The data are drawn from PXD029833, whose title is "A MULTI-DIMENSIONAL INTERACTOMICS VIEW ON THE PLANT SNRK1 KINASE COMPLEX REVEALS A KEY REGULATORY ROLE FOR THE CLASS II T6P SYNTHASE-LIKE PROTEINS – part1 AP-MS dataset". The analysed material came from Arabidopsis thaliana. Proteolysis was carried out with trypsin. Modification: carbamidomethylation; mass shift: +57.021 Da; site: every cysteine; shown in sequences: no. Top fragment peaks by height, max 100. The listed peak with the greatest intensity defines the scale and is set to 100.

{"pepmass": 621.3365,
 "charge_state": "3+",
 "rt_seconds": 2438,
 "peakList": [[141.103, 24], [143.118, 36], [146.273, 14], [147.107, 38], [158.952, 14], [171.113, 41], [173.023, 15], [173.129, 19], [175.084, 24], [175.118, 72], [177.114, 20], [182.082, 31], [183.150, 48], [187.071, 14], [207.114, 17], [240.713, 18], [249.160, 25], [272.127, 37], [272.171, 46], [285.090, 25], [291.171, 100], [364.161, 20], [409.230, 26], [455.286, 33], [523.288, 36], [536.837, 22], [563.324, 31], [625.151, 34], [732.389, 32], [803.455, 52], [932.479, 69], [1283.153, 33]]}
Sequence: VAVGDVIYIEAN(+0.98)SGAVKR
ID confidence: toss-up, 60%
Could also be: none found
Measured neutral mass: 1860.988 Da
Explained peaks: a2 = 143.118, b2 = 171.113, y1 = 175.118, y10^2+ = 523.288, y7 = 732.389, y9 = 932.479